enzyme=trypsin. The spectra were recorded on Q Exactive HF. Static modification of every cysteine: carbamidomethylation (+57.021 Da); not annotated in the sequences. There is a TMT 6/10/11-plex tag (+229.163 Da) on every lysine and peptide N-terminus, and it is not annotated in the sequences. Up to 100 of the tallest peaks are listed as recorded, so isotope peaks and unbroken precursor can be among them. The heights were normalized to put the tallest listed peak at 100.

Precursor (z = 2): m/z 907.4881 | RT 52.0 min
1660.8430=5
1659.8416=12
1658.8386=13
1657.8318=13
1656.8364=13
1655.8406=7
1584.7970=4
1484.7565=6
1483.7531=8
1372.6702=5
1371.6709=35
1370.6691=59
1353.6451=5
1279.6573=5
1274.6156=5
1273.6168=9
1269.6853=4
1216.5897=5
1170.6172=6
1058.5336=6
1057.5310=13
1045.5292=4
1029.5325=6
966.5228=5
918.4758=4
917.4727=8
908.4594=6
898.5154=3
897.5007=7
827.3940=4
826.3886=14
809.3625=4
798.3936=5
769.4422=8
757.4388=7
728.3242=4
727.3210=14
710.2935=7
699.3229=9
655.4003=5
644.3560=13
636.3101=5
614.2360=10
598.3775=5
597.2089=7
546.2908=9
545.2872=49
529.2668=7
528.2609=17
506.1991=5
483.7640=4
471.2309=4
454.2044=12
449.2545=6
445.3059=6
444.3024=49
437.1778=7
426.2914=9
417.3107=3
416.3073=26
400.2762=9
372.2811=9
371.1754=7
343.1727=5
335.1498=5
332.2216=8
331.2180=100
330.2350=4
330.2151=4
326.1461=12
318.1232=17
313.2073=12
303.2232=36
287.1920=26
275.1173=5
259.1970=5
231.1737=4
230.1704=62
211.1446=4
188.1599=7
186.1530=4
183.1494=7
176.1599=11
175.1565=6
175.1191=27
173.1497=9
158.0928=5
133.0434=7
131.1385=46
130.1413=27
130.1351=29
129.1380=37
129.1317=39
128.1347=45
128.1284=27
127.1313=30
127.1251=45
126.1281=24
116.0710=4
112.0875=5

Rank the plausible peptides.
TLPGGNQCIVPICR (confidence 0.99)

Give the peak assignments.
112.0875 → imm. R-17
126.1281 → reporter ion
127.1251 → reporter ion
127.1313 → reporter ion
128.1284 → reporter ion
128.1347 → reporter ion
129.1317 → reporter ion
129.1380 → reporter ion
130.1351 → reporter ion
130.1413 → reporter ion
131.1385 → reporter ion
133.0434 → imm. C(cam)
158.0928 → y1-17
175.1191 → y1
183.1494 → int. LP-28
211.1446 → int. LP
230.1704 → intact tag
231.1737 → intact tag isotope
303.2232 → a1
318.1232 → y2-17
326.1461 → int. PGGN
331.2180 → b1
332.2216 → b1 isotope
335.1498 → y2
371.1754 → int. PIC
416.3073 → a2
417.3107 → a2 isotope
426.2914 → b2-18
444.3024 → b2
445.3059 → b2 isotope
454.2044 → int. PGGNQ
528.2609 → y4-17
529.2668 → y4-17 isotope
545.2872 → y4
546.2908 → y4 isotope
598.3775 → b4
614.2360 → int. PGGNQC
644.3560 → y5
655.4003 → b5
757.4388 → y6
769.4422 → b6
897.5007 → b7
917.4727 → y7
918.4758 → y7 isotope
1029.5325 → a8
1045.5292 → y8
1057.5310 → b8
1058.5336 → b8 isotope
1170.6172 → b9
1216.5897 → y10
1269.6853 → b10
1273.6168 → y11
1274.6156 → y11 isotope
1353.6451 → y12-17
1370.6691 → y12
1371.6709 → y12 isotope
1372.6702 → y12 2nd isotope
1483.7531 → y13
1484.7565 → y13 isotope

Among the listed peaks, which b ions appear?
b1, b2, b4, b5, b6, b7, b8, b9 and b10.

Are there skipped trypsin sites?
None present.